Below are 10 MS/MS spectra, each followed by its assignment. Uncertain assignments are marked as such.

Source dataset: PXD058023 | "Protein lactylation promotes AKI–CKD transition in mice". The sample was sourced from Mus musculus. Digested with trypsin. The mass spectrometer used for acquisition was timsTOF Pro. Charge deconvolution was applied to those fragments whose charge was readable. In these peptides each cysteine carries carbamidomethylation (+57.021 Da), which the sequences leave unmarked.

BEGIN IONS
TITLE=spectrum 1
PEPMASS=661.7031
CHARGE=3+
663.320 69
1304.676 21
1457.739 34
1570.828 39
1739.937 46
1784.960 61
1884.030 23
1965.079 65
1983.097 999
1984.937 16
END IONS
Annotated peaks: b10 1304.676, y12 1457.739, y13 1570.828, b14 1739.937, y14 1784.960, y15 1884.030, precursor 1983.097
Possible peptides:
  VVK[+86.0368]LFHNNHEVAHKPK - 40%

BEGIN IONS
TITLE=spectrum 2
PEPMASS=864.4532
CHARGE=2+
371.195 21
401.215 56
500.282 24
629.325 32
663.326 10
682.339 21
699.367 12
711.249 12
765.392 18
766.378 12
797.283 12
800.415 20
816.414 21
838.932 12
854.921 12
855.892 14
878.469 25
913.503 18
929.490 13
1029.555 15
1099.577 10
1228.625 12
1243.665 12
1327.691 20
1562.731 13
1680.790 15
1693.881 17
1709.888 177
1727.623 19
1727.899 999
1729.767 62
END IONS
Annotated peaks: b3 371.195, y3 401.215, y4 500.282, y5 629.325, b5-17 682.339, b5 699.367, b6 800.415, b7 913.503, b8 1099.577, b9 1228.625, y9 1243.665, b10 1327.691, precursor 1727.899
Possible peptides:
  QELNK[+86.0368]TIWEVPER - 90%
Share of listed intensity explained: 72%
Bonds covered: 8 of 12
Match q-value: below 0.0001
Taxon: Mus musculus

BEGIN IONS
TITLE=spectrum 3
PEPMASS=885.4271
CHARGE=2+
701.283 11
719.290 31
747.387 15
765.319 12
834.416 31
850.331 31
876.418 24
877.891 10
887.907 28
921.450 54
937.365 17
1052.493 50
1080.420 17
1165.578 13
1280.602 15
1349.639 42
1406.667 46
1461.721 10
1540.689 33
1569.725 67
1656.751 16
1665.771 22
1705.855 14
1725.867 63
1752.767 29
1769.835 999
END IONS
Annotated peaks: precursor-18^2 876.418, y10 1349.639, y11 1406.667, y12 1569.725, y13 1656.751, precursor 1769.835
Possible peptides:
  LSYGPEEK[+86.0368]DM[+15.9949]IVMR - 25%
  LSYGPEEK[+86.0368]DMIVM[+15.9949]R - 15%

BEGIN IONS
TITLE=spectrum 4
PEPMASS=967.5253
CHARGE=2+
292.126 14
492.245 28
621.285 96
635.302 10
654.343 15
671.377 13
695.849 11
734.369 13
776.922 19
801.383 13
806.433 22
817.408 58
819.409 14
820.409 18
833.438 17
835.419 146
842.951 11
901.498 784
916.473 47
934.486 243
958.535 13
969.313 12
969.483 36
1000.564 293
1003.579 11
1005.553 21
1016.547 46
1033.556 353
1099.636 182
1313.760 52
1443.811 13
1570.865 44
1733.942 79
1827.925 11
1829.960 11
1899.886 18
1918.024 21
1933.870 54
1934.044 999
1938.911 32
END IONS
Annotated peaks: internal-YQ 292.126, b4 492.245, b5 621.285, internal-YQEK[+86.0368] 635.302, internal-PQESLV 654.343, b6-18 817.408, b6 835.419, y8 901.498, b7-18 916.473, b7 934.486, y9 1000.564, a8 1005.553, b8 1033.556, y10 1099.636, y11 1313.760, y13 1570.865, y14 1733.942, precursor 1934.044
Possible peptides:
  SLYQEK[+86.0368]VVPQESLVTK - 40%

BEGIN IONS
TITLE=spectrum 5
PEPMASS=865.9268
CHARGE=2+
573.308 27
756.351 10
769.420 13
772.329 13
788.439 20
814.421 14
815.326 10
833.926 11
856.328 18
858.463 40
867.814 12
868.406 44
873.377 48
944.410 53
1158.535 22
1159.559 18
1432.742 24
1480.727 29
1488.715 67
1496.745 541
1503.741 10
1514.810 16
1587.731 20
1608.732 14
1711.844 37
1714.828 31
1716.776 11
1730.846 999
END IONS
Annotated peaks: b5 573.308, b6-18 769.420, y6 772.329, precursor-64^2 833.926, b7 858.463, y7 873.377, y8 944.410, y9 1158.535, y12-64 1432.742, y12 1496.745, precursor 1730.846
Possible peptides:
  SFPQLK[+86.0368]ATM[+15.9949]EAYSR - 40%

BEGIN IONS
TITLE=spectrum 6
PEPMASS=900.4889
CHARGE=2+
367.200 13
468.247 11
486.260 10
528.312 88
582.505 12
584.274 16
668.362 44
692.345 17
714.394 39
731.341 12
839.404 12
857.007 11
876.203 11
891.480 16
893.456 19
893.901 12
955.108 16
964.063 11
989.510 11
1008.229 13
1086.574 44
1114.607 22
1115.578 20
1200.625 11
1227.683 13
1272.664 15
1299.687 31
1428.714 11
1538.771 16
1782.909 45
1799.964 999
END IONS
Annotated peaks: b4-18 367.200, b5-18 468.247, b5 486.260, y6 528.312, b7-18 668.362, y7 714.394, precursor-18^2 891.480, b9 1086.574, y9 1114.607, y10 1227.683, b10 1272.664, precursor 1799.964
Possible peptides:
  SPTVTSIK[+86.0368]WWPGGLGK - 40%

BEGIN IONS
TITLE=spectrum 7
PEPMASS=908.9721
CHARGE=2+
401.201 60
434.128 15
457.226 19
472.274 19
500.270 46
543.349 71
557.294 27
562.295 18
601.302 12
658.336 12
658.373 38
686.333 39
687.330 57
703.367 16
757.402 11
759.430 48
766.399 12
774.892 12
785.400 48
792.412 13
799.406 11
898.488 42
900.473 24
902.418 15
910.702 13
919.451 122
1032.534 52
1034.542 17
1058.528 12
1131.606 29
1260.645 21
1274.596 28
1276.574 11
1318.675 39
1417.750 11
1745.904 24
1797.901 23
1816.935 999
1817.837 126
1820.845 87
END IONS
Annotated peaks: b3 401.201, a4 472.274, b4 500.270, y5 543.349, b5 557.294, a6 658.336, y6 658.373, b6 686.333, y7 759.430, b7 785.400, b14^2 792.412, b8 898.488, precursor-17^2 900.473, y8-17 902.418, y8 919.451, y9 1032.534, b9 1058.528, y10 1131.606, y11 1260.645, b11 1274.596, y15 1745.904, precursor 1816.935
Possible peptides:
  AK[+72.0211]EVGEVLCTDPLVSK - 90%
Share of listed intensity explained: 78%
Bonds covered: 11 of 15
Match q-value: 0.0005
Taxon: Mus musculus

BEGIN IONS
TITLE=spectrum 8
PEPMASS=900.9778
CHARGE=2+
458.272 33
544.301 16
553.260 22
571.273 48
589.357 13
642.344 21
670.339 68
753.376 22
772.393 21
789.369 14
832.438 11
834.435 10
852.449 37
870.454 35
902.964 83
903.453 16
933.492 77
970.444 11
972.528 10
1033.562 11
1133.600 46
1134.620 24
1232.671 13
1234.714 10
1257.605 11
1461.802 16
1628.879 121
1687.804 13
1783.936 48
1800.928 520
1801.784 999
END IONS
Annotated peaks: y4 458.272
Possible peptides:
  AAAVLGMDK[+86.0368]TVAEPVSR - 35%
  DPVTRVTEGTLGTGRNK - 20%

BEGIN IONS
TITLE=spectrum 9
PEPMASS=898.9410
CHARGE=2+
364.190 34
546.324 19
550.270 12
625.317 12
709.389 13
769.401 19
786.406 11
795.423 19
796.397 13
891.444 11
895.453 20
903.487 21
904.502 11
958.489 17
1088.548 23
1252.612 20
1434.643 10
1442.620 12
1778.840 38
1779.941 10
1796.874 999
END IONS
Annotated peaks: precursor 1796.874
Possible peptides:
  LGTDESK[+86.0368]FNAILCSR - 35%

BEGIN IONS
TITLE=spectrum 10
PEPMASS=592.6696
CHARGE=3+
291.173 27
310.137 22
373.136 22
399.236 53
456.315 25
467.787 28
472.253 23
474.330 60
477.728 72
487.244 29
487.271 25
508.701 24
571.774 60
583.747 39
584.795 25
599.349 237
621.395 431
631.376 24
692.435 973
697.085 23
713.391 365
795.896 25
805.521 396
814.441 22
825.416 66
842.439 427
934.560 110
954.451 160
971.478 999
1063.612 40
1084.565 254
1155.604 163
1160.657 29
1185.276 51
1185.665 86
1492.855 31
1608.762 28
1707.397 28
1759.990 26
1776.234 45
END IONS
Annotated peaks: b5-18^2 291.173, internal-NEE 373.136, b3 399.236, y3-18 456.315, y7^2 467.787, y3 474.330, b8-17^2 477.728, b5 599.349, y4 621.395, y5 692.435, b6 713.391, y6 805.521, a7 814.441, b7-17 825.416, b7 842.439, y7 934.560, b8-17 954.451, b8 971.478, y8 1063.612, b9 1084.565, b10 1155.604
Possible peptides:
  RIESLNEEIAFLK[+86.0368]K - 90%
Share of listed intensity explained: 88%
Bonds covered: 8 of 13
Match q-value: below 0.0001
Taxon: Mus musculus